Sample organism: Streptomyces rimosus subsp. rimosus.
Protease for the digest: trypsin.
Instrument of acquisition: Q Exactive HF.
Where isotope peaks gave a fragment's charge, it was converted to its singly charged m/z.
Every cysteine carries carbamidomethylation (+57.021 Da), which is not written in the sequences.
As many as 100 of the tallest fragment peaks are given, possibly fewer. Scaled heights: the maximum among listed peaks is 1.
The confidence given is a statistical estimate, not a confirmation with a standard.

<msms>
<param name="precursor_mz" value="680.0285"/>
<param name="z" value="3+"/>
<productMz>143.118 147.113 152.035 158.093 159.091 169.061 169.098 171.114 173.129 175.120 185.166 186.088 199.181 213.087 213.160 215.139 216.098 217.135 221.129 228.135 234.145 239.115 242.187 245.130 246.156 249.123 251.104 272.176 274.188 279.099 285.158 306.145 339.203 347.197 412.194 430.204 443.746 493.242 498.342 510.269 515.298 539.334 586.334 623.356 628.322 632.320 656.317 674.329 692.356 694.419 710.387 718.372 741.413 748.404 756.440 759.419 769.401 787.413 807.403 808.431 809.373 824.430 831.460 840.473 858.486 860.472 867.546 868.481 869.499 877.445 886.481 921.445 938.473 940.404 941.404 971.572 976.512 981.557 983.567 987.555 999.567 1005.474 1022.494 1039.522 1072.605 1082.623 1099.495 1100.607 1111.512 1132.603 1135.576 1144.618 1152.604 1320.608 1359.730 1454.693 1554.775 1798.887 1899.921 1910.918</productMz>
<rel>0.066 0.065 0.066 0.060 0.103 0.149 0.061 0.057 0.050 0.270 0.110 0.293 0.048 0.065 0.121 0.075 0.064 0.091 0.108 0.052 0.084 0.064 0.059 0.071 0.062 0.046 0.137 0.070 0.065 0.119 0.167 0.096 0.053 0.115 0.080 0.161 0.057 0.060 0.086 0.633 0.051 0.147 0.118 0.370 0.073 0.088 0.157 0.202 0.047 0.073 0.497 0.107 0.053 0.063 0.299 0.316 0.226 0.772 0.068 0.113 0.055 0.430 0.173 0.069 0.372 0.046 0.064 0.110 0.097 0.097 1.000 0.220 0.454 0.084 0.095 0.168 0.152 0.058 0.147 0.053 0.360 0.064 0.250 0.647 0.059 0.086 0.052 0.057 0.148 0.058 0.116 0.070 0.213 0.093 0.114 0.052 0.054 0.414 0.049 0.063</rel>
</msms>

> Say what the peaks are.
175.120 -> y_1, 246.156 -> y_2, 510.269 -> y_4, 623.356 -> y_5, 710.387 -> y_6, 824.430 -> y_7, 938.473 -> y_8, 1039.522 -> y_9, 1152.604 -> y_10, 430.204 -> b_4, 674.329 -> b_6, 787.413 -> b_7, 886.481 -> b_8, 443.746 -> b_8(2+), 999.567 -> b_9, 1100.607 -> b_10, 158.093 -> y_1-NH3, 493.242 -> y_4-NH3, 807.403 -> y_7-NH3, 921.445 -> y_8-NH3, 1022.494 -> y_9-NH3, 1135.576 -> y_10-NH3, 412.194 -> b_4-H2O, 656.317 -> b_6-H2O, 769.401 -> b_7-H2O, 981.557 -> b_9-H2O, 759.419 -> a_7, 858.486 -> a_8, 971.572 -> a_9, 185.166 -> LV-CO internal, 213.160 -> LV internal, 215.139 -> LT internal, 216.098 -> TN internal, 217.135 -> PF-CO internal, 245.130 -> PF internal

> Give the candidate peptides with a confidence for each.
1. ESGRPFLVLTNNSIYTAR - 99%

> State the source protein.
Ribonucleotide monophosphatase NagD (nagD, A0ABY3ZAY2), residues 37 to 54.